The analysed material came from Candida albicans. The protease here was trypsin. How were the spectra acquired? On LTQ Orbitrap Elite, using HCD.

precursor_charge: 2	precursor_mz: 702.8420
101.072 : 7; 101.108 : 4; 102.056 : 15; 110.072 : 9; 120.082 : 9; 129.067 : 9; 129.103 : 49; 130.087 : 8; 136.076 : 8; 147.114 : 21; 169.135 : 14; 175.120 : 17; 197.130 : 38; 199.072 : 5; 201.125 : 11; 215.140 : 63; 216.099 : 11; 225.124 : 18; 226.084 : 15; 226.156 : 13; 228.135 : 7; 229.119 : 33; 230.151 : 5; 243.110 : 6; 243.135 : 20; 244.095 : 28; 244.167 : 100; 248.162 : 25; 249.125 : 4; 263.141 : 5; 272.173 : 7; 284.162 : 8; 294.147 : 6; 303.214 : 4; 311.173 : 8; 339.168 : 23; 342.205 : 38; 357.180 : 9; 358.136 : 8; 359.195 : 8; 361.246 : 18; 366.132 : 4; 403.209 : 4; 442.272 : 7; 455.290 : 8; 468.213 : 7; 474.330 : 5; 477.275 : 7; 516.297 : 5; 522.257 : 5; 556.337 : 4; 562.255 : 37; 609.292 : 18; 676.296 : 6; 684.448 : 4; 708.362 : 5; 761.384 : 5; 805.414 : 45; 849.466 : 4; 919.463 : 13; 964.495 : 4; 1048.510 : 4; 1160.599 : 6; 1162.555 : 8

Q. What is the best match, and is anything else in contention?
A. ELNENPVSYDPK
Certainty: secure

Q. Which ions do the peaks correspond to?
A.
101.108	imm(K)
102.056	a1
129.103	y1-H2O
130.087	y1-NH3
136.076	imm(Y)
147.114	y1
169.135	internal-PV-CO
197.130	internal-PV
215.140	a2
216.099	internal-NE-CO
225.124	b2-H2O
226.084	internal-NE-H2O
226.156	y2-H2O
228.135	internal-LN
243.135	b2
244.095	internal-NE
244.167	y2
284.162	internal-PVS
311.173	internal-NPV
339.168	b3-H2O
357.180	b3
358.136	internal-NEN
359.195	y3
366.132	internal-SYD
403.209	y7^2
468.213	b4-H2O
522.257	y4
562.255	internal-PVSYD
609.292	y5
708.362	y6
805.414	y7
919.463	y8
1048.510	y9
1162.555	y10

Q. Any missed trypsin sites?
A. Missed sites: 0.

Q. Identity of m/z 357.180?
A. You are looking at b3 at m/z 357.180, which corresponds to the first 3 residues (ELN), charge 1+.

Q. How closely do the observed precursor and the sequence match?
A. The theoretical value, m/z 702.8357, yields a relative error of +8.9 ppm.

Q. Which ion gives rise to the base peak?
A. At m/z 244.167: y2, corresponding to the last 2 residues (PK), charge 1+.